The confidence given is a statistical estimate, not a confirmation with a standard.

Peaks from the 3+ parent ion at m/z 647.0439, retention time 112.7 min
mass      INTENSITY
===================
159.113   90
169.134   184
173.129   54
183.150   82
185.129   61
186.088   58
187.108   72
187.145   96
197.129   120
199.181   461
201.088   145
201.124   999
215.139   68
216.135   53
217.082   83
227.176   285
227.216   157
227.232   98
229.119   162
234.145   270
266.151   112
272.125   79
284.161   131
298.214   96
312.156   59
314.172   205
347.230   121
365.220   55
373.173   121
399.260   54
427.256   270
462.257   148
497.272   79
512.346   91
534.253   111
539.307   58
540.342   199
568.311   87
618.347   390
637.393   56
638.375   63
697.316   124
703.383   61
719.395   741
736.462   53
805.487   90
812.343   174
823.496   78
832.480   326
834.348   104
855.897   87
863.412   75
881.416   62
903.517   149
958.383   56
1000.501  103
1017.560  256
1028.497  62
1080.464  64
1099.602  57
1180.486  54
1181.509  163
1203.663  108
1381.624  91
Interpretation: LLAELPVSVNALTGVDLSK
Estimated probability: 0.99
Chemical formula: C87H151N21O28 | Calculated monoisotopic mass: 1938.1037 Da | Cleavages seen: 15 of 18 | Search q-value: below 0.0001
Peaks accounted for: int. LS (201.124), y7 (719.395), a2 (199.181), y6 (618.347), y8 (832.480), b2 (227.176), b4 (427.256), y2 (234.145), y10 (1017.560), int. LAE (314.172), b5 (540.342), int. PV-28 (169.134), int. DL (229.119), y9 (903.517), y4 (462.257), int. AE (201.088), int. PVS (284.161), y3 (347.230), int. TGVD (373.173), int. PV (197.129), int. PVS-18 (266.151), y12 (1203.663), b3 (298.214), int. LT-28 (187.145), a5 (512.346), int. VS-28 (159.113), b8-18 (805.487), int. PVSVNA (568.311), int. PVSVN (497.272), int. GVD (272.125), b8 (823.496), int. VS (187.108), int. LT (215.139), int. LA (185.129), int. NA (186.088), y11-17 (1099.602), b6 (637.393), a4 (399.260), int. LS-28 (173.129), y2-18 (216.135), b7 (736.462)

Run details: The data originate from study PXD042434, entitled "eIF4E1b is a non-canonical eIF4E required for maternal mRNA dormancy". Sample origin: Danio rerio. The digesting enzyme was trypsin. Fragmentation method: HCD.